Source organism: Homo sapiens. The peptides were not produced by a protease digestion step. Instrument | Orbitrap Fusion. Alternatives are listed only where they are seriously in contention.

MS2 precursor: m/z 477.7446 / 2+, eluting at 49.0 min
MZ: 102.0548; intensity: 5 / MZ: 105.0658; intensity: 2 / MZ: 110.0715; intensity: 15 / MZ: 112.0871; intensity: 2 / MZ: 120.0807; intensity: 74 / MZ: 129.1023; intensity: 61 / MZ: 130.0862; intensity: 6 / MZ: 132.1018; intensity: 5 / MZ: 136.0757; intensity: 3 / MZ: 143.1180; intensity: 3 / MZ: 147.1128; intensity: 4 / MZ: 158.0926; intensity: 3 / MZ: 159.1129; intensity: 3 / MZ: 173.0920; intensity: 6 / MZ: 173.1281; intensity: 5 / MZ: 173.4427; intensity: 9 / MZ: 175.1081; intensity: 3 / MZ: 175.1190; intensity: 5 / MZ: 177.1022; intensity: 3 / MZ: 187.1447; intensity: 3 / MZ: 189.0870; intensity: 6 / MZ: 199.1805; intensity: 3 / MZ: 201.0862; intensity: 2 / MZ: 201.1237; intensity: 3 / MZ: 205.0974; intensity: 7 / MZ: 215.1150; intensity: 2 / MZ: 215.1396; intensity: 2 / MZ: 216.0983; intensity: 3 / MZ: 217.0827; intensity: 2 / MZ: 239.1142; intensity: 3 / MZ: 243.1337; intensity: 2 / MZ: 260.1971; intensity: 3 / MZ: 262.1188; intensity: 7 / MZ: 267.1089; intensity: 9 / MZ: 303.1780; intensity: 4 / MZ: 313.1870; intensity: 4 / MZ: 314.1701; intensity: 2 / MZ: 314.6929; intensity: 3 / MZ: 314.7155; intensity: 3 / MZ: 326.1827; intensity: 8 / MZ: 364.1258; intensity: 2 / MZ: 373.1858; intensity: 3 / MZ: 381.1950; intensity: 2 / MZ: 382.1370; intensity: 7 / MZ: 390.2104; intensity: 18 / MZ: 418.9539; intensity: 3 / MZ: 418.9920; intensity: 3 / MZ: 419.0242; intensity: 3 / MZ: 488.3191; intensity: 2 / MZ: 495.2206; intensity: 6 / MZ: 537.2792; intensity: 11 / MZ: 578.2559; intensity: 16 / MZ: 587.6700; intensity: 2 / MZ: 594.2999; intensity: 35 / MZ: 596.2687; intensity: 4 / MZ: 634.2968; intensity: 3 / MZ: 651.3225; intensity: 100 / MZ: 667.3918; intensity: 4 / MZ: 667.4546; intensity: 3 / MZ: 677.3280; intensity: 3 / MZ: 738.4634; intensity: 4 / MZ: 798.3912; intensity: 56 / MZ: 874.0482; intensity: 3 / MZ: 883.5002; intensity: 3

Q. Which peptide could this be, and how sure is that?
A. GVFGGFSAGR, probability 99%

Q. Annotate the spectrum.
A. 112.0871 immonium R-NH3; 120.0807 immonium F; 129.1023 a_2; 158.0926 y_1-NH3; 175.1190 y_1; 177.1022 internal FG-CO; 205.0974 internal FG; 215.1150 y_2-NH3; 216.0983 internal SAG; 262.1188 internal FGG; 303.1780 y_3; 373.1858 y_4-NH3; 390.2104 y_4; 537.2792 y_5; 594.2999 y_6; 634.2968 b_7-H2O; 651.3225 y_7; 798.3912 y_8

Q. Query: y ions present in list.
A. y1, y3, y4, y5, y6, y7 and y8.